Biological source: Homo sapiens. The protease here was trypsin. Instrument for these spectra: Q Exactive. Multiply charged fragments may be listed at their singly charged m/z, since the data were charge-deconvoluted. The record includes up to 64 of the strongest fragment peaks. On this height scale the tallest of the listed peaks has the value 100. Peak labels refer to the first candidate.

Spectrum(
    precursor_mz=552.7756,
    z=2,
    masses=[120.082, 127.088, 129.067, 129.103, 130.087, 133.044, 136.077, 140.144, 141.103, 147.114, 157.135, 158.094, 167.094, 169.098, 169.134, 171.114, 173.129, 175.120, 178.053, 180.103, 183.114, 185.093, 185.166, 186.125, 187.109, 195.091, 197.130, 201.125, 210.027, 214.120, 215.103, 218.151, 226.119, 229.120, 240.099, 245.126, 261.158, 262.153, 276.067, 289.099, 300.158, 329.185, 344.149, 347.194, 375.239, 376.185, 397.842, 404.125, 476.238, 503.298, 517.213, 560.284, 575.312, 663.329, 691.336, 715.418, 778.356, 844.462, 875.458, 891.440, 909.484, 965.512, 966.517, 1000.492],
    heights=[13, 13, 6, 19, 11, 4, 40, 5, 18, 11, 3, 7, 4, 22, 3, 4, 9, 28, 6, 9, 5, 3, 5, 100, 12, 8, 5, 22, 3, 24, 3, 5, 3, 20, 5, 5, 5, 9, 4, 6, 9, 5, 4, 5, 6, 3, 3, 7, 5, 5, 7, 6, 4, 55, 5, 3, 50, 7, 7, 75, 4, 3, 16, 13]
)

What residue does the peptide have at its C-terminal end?
Arginine [R].

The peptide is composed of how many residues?
It contains 9 residues.

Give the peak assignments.
133.044 (imm C(cam)), 158.094 (y1-NH3), 173.129 (int(LS-CO)), 175.120 (y1), 183.114 (int(LS-H2O)), 186.125 (a2), 201.125 (int(LS)), 214.120 (b2), 229.120 (int(ID)), 245.126 (y2-NH3), 262.153 (y2), 276.067 (int(DC[+57.0215])), 289.099 (int(C[+57.0215]Q)), 329.185 (int(QLS)), 375.239 (y3), 404.125 (int(DC[+57.0215]Q)), 503.298 (y4), 517.213 (int(IDC[+57.0215]Q)), 663.329 (y5), 778.356 (y6), 891.440 (y7)

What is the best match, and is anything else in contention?
NVIDC[+57.0215]QLSR (near certain, 99%)